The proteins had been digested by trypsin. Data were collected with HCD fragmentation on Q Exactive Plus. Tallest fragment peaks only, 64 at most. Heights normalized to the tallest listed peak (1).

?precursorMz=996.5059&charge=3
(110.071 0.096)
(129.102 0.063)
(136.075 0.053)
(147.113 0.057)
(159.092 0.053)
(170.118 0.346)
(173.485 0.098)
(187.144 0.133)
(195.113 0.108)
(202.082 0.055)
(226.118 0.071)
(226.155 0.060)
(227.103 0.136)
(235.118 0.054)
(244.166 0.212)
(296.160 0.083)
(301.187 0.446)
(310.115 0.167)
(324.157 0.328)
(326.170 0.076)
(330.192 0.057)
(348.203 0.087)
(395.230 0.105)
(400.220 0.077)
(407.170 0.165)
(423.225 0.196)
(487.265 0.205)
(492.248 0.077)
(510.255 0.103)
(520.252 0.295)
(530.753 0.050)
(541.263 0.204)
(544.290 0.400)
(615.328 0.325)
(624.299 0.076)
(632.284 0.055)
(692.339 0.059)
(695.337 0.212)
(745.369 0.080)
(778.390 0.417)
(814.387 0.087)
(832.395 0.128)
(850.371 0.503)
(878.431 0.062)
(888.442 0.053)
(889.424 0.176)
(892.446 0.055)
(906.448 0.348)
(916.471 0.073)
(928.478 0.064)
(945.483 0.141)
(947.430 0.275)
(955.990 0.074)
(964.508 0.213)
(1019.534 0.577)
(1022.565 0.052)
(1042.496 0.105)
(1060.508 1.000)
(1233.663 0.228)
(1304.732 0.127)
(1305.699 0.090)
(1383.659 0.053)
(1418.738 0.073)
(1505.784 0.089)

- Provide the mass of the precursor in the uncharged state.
  The expression (m/z − 1.00728) × 3 evaluates to 2986.496 Da.

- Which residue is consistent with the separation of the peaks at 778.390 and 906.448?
  Spacing 128.058 -> glutamine (Q), residue mass 128.059.

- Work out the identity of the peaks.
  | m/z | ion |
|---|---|
| 110.071 | imm(H) |
| 129.102 | y1-18 |
| 136.075 | imm(Y) |
| 147.113 | y1 |
| 159.092 | imm(W) |
| 195.113 | int. PP |
| 202.082 | int. SN |
| 226.118 | int. PQ |
| 226.155 | y2-18 |
| 227.103 | int. PE |
| 235.118 | int. PH |
| 244.166 | y2 |
| 301.187 | y3 |
| 310.115 | int. HGD |
| 324.157 | int. PPE |
| 326.170 | int. LDP |
| 330.192 | b3-18 |
| 348.203 | b3 |
| 400.220 | int. NAK(hib) |
| 407.170 | int. PHGD |
| 423.225 | int. LDPP |
| 487.265 | y4 |
| 510.255 | int. PPEVS |
| 520.252 | b5 |
| 530.753 | b10(2+) |
| 541.263 | int. PQSLD |
| 544.290 | y5 |
| 615.328 | y6 |
| 624.299 | int. PPEVSN |
| 632.284 | int. PHGDPQ |
| 692.339 | b13(2+) |
| 745.369 | b7 |
| 778.390 | y7 |
| 814.387 | b8-18 |
| 832.395 | b8 |
| 889.424 | y8-17 |
| 906.448 | y8 |
| 945.483 | b9 |
| 955.990 | y17-17(2+) |
| 964.508 | y17(2+) |
| 1019.534 | y9 |
| 1042.496 | b10-18 |
| 1060.508 | b10 |
| 1233.663 | y10 |
| 1383.659 | b13 |
| 1418.738 | y12 |
| 1505.784 | y13 |

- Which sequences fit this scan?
  IPHGDPQSLDPPEVSNAK(hib)LQYAGWGPK (highly likely)

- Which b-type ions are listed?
  b3, b5, b7, b8, b9, b10 and b13.